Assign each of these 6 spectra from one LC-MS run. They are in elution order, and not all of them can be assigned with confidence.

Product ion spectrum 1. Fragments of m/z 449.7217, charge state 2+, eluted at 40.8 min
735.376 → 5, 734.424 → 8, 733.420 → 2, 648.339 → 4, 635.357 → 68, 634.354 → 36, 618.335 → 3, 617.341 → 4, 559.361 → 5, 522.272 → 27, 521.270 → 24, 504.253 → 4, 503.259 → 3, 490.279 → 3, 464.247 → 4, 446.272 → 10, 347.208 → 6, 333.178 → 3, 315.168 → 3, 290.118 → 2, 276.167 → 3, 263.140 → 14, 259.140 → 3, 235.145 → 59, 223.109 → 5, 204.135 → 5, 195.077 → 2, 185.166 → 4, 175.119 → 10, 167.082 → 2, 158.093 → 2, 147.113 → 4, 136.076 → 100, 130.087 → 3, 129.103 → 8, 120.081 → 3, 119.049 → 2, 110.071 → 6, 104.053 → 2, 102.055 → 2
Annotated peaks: y1 +K at 147.113 | y2 +G at 204.135 | y3 +E at 333.178 | y6 +AMI at 648.339 | y7 +S at 735.376 | y1-18 at 129.103 | y1-17 at 130.087 | y3-18 at 315.168 | a2 at 223.109 | internal SAM at 290.118 | imm. E at 102.055 | imm. M at 104.053 | imm. Y at 136.076
Shortlist:
* YSAMIEGK - probable
Precursor mass error: +2.5 ppm
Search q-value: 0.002

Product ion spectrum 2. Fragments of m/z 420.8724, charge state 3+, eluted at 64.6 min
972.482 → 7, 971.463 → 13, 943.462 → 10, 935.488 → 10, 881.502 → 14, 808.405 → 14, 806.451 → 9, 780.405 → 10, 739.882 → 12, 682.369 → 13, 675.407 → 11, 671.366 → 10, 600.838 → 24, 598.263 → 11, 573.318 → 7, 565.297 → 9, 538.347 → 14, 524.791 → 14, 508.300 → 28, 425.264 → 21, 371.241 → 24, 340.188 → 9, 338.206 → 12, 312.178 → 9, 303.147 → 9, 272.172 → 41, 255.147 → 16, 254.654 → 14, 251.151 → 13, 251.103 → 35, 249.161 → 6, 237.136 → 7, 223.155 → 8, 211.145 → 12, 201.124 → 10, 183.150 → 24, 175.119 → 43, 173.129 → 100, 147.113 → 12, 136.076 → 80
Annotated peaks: no assignments
Shortlist: unknown
A peptide near this m/z would explain some peaks: LPLEMHIIHR, charge 3, m/z 420.24; its peaks: y1 at 175.119 | b2 at 211.145 | y2 at 312.178 | y3 at 425.264 | y4 at 538.347 | y5 at 675.407 | y6 at 806.451 | y7 at 935.488

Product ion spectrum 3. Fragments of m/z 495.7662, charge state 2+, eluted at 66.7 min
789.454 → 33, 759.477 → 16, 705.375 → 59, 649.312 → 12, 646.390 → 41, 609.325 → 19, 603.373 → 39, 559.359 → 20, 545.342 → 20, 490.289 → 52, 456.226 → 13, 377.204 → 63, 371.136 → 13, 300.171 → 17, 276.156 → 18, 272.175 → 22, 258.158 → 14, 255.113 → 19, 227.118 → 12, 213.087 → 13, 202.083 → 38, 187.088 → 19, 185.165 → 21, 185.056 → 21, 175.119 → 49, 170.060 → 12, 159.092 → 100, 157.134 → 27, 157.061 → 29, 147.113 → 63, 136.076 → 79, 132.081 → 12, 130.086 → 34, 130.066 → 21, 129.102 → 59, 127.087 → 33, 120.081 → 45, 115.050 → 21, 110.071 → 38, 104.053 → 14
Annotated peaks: y1 +K at 147.113 | y2 +E at 276.156 | y3 +T at 377.204 | y4 +I at 490.289 | y5 +L at 603.373 | y6 +W at 789.454 | b2 +SN at 202.083 | y1-18 at 129.102 | y1-17 at 130.086 | b2-17 at 185.056 | b3-17 at 371.136 | imm. W at 159.092
Shortlist:
* SNWLITEK - confident
Precursor mass error: -0.4 ppm
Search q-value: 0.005
From protein: Uncharacterized protein (A0A8R2AM72)

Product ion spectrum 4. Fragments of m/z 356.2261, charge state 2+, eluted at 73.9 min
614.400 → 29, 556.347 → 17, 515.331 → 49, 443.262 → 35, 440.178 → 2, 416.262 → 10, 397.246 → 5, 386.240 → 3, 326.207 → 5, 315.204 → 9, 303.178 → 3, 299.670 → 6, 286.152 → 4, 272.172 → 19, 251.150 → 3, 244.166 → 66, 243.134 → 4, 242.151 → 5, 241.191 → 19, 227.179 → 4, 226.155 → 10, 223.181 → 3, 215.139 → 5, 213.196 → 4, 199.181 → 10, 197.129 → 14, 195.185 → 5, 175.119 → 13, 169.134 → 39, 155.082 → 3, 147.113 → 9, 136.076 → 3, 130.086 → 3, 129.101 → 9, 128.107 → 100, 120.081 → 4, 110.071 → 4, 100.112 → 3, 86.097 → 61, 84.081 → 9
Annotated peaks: no assignments
Shortlist: none found

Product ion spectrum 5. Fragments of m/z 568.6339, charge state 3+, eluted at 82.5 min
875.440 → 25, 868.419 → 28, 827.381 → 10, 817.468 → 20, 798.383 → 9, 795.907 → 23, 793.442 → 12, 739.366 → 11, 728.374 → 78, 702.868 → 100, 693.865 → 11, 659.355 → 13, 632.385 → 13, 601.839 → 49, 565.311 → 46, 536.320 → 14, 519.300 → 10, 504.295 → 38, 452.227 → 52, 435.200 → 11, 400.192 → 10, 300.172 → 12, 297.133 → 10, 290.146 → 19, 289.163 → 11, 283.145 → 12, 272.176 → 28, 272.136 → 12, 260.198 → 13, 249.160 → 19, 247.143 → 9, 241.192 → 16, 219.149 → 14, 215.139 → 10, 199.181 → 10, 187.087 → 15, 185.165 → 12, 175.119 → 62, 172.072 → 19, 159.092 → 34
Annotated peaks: y1 +R at 175.119 | y10^2 at 536.320 | y11^2 +M at 601.839 | y12^2 +D at 659.355 | y13^2 +S at 702.868 | y14^2 +W at 795.907 | b2 +LW at 300.172 | y13-18^2 at 693.865 | a2 at 272.176 | imm. W at 159.092
Shortlist:
* LWSDMASTGTLPLRR - probable
Precursor mass error: -1.5 ppm
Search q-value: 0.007
From protein: Pentatricopeptide repeat-containing protein 2 (A0A8R2AFI7)

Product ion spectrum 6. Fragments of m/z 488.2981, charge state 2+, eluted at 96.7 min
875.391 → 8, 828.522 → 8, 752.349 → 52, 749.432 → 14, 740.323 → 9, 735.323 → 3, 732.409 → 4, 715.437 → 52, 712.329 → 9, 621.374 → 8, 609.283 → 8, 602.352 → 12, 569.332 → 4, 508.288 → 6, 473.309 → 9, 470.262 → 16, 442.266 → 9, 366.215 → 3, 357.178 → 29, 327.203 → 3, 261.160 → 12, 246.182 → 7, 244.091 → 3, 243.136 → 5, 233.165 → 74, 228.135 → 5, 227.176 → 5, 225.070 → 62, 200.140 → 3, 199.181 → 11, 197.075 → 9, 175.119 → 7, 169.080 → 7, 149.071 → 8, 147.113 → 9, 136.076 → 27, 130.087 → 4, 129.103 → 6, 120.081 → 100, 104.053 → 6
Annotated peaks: y1 +K at 147.113 | y2 +V at 246.182 | y4 +NL at 473.309 | y5 +E at 602.352 | y6 +L at 715.437 | y7 +I at 828.522 | b2 +FI at 261.160 | y1-18 at 129.103 | y1-17 at 130.087 | a2 at 233.165 | internal IL-28 at 199.181 | internal NL-28 at 200.140 | internal IL at 227.176 | internal NL at 228.135 | internal LE at 243.136 | internal EN at 244.091 | internal NLV at 327.203 | internal LEN at 357.178 | internal ILEN at 470.262 | imm. F at 120.081
Shortlist:
* FILENLVK - probable
Precursor mass error: +1.6 ppm
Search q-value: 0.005
From protein: Globin domain-containing protein (A0A8R2M3G2)

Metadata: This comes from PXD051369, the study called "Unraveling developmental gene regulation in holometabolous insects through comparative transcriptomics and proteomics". Sample organism: Bombyx mori. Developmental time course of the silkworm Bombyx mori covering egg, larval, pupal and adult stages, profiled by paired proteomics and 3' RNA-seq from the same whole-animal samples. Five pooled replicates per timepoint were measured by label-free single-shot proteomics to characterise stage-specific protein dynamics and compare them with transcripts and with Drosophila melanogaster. The digest was prepared with trypsin. The instrument in this experiment was Orbitrap Exploris 480; ions were fragmented by HCD.